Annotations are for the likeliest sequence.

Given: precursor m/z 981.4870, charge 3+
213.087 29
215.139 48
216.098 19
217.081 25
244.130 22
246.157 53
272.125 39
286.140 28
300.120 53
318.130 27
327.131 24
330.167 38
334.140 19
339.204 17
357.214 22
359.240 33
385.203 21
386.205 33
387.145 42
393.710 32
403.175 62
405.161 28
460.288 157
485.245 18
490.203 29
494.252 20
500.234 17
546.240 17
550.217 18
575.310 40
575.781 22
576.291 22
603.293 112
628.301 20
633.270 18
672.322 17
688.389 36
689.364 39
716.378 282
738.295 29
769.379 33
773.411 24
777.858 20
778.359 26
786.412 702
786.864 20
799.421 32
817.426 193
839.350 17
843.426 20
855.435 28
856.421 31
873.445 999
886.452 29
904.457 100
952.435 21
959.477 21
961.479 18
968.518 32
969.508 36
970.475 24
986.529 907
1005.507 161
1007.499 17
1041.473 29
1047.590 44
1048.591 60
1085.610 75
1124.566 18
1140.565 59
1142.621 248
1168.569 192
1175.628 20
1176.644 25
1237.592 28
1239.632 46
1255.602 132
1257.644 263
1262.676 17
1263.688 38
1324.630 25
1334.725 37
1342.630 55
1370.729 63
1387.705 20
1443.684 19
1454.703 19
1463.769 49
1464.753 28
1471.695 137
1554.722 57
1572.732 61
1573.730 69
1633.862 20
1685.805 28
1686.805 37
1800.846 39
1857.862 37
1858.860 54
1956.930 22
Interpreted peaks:
- 246.157: y2+ +AR
- 359.240: y3+ +L
- 460.288: y4+ +T
- 575.310: y5+ +D
- 689.364: y6+ +N
- 786.412: y7+ +P
- 393.710: y7++
- 873.445: y8+ +S
- 986.529: y9+ +L
- 1085.610: y10+ +V
- 1142.621: y11+ +G
- 1257.644: y12+ +D
- 1370.729: y13+ +L
- 403.175: b3+ +RMD
- 490.203: b4+ +S
- 603.293: b5+ +L
- 716.378: b6+ +L
- 817.426: b7+ +T
- 904.457: b8+ +S
- 1005.507: b9+ +T
- 1168.569: b10+ +Y
- 1255.602: b11+ +S
- 628.301: b11++
- 1342.630: b12+ +S
- 1471.695: b13+ +E
- 1572.732: b14+ +T
- 786.864: b14++
- 1685.805: b15+ +L
- 1800.846: b16+ +D
- 1857.862: b17+ +G
- 1956.930: b18+ +V
- 769.379: y7-NH3+
- 855.435: y8-H2O+
- 856.421: y8-NH3+
- 968.518: y9-H2O+
- 969.508: y9-NH3+
- 1239.632: y12-H2O+
- 799.421: b7-H2O+
- 886.452: b8-H2O+
- 494.252: b9-H2O++
- 575.781: b10-H2O++
- 1237.592: b11-H2O+
- 1324.630: b12-H2O+
- 1554.722: b14-H2O+
- 777.858: b14-H2O++
- 778.359: b14-NH3++
- 1443.684: a13+
- 215.139: internal-LT
- 217.081: internal-SE
- 272.125: internal-DGV
- 286.140: internal-LDG
- 300.120: internal-SET-H2O
- 318.130: internal-SET
- 327.131: internal-PND
- 330.167: internal-TLD
- 357.214: internal-GVLS
- 405.161: internal-SSET
- 1573.730: b14+ 13C
- 1686.805: b15+ 13C
- 1858.860: b17+ 13C
Assignment: RMDSLLTSTYSSETLDGVLSPNDTLAR
Match confidence: about even, 50%
Close rivals: RMDSILTSTYSSETLDGVLSPNDTLAR, about even, 50%
Leucine and isoleucine cannot be told apart here.
Observed mass: 2941.439 Da
Likely co-fragmented peptide: NTLGIEASGAPYVDLATLR [z=2] - b2+ 216.098, b4+ 386.205, b9+ 843.426, y9+ 1047.590, y12+ 1262.676

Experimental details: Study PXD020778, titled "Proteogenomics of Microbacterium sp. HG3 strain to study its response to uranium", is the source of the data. Organism of origin: Microbacterium sp. Recorded for this sample: strain: HG3. Proteins were proteolysed with trypsin. The instrument in this experiment was Q Exactive HF.